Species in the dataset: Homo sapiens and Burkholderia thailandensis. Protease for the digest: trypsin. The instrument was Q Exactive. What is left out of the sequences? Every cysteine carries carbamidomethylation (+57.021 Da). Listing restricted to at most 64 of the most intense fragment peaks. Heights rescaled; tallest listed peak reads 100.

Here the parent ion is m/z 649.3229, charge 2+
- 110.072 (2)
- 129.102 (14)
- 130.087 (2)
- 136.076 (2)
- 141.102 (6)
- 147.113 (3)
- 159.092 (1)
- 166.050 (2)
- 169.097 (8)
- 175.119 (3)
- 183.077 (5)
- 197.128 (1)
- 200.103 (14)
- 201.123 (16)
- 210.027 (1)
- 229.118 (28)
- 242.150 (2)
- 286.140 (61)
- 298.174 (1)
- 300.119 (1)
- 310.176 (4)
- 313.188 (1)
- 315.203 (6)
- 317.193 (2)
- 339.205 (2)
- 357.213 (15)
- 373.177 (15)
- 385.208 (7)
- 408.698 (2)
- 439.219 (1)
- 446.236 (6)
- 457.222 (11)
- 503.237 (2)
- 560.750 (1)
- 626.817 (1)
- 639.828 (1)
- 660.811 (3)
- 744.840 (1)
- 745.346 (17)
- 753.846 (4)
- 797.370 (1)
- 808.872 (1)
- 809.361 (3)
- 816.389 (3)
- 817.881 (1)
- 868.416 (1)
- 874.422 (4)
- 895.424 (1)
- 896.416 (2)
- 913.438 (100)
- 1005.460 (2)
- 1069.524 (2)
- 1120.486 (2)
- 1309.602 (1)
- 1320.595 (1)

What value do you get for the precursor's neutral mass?
Neutral mass: 1296.631 Da; formula: (m/z − 1.00728) × 2.

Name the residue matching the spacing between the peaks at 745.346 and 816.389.
Observed 71.043, residue mass 71.037, matched to alanine (A).

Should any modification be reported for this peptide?
No, there is none to report.

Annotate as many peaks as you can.
PA-28 internal: 141.102
PA internal: 169.097
y1: 175.119
VP internal: 197.128
a2: 201.123
b2: 229.118
b3: 286.140
PSD internal: 300.119
y3: 317.193
a4: 357.213
y7^2: 373.177
b4: 385.208
y8^2: 408.698
y4: 446.236
y9^2: 457.222
y7: 745.346
y8: 816.389
y9-18: 895.424
y9-17: 896.416
y9: 913.438
y11: 1069.524

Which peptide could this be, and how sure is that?
DLGVPAPSDEAAR
Reliability: high

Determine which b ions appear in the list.
b2, b3 and b4.

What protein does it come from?
HAD hydrolase, IA, variant 1 family protein (C7S16_1550, A0AAW9D467, Burkholderia thailandensis), residues 34 to 46.

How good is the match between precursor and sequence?
+0.2 ppm, based on a calculated m/z of 649.3228.